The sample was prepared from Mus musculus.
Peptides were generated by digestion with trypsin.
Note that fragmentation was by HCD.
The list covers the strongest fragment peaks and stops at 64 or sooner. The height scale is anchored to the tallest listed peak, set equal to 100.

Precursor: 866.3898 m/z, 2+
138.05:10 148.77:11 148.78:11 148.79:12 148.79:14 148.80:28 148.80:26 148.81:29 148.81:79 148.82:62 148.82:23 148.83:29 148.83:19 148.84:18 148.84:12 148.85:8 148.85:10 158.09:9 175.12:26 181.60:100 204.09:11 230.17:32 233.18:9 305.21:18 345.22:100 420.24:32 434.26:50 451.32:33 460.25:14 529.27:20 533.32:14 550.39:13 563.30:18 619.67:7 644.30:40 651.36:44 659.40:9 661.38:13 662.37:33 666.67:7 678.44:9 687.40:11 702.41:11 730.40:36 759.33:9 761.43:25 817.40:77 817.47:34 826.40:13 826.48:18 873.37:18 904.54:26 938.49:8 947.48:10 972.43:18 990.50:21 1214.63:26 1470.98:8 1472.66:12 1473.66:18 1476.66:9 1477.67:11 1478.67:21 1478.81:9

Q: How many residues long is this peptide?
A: Peptide length = 13 residues.

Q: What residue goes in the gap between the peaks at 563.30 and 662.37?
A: The spacing of 99.07 matches valine (V), whose residue mass is 99.07.

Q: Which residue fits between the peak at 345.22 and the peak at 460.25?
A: A gap of 115.03 fits aspartate (D), residue mass 115.03.

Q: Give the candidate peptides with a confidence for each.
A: (tmtpro)-EEVVGGDDS(ph)DGLR
Confidence in the match: secure, 99%

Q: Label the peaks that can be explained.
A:
175.12: y_1
345.22: y_3
460.25: y_4
434.26: b_1
563.30: b_2
662.37: b_3
761.43: b_4
990.50: b_7
158.09: y_1-NH3
529.27: y_5-H3PO4
644.30: y_6-H3PO4
759.33: y_7-H3PO4
873.37: y_9-H3PO4
972.43: y_10-H3PO4
817.40: prec-H3PO4++
305.21: tag ion

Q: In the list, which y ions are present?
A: y1, y3 and y4.

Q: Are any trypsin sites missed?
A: None.